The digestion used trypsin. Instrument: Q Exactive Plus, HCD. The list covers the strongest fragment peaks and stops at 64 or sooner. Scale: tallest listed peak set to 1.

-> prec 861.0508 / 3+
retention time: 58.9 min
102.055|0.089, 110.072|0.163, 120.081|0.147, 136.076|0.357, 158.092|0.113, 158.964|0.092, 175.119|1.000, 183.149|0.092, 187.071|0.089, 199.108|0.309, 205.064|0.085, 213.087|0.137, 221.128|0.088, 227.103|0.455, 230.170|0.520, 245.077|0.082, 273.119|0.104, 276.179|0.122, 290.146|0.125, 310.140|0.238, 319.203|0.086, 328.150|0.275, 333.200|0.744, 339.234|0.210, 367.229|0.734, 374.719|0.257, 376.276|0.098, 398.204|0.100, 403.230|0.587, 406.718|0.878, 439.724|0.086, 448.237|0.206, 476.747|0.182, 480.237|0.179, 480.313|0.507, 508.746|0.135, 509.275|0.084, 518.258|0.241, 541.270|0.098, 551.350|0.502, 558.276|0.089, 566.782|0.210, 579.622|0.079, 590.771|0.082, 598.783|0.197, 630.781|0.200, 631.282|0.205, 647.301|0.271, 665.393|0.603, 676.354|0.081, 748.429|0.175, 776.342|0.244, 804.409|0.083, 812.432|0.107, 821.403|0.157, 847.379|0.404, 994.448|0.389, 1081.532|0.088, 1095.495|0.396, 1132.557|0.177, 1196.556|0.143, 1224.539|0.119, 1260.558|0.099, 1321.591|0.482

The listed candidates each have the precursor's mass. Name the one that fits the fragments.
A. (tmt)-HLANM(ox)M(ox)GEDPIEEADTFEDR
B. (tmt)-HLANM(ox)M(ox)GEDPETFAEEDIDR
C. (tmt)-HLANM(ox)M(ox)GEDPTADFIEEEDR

It's B: (tmt)-HLANM(ox)M(ox)GEDPETFAEEDIDR. For the b and y ions, the match counts are 16 for A, 23 for B and 16 for C.

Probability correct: 99%
Explained peaks: immonium E 102.055, immonium H 110.072, immonium F 120.081, y1-17 158.092, y1 175.119, internal GE 187.071, internal PE-28 199.108, internal M(ox)G 205.064, internal DP 213.087, internal PE 227.103, whole tag 230.170, internal ED 245.077, y2-17 273.119, b3^2+ 276.179, y2 290.146, internal PET-18 310.140, internal PET 328.150, b4^2+ 333.200, a1 339.234, b1 367.229, b5-17^2+ 398.204, y3 403.230, b5^2+ 406.718, b6^2+ 480.237, b2 480.313, b7^2+ 508.746, y4 518.258, b3 551.350, b9^2+ 630.781, b9^2+ iso1 631.282, y5 647.301, b4 665.393, b5-64 748.429, y6 776.342, b5 812.432, y7 847.379, y8 994.448, b8-64 1081.532, y9 1095.495, b9-64 1196.556, y10 1224.539, b9 1260.558, y11 1321.591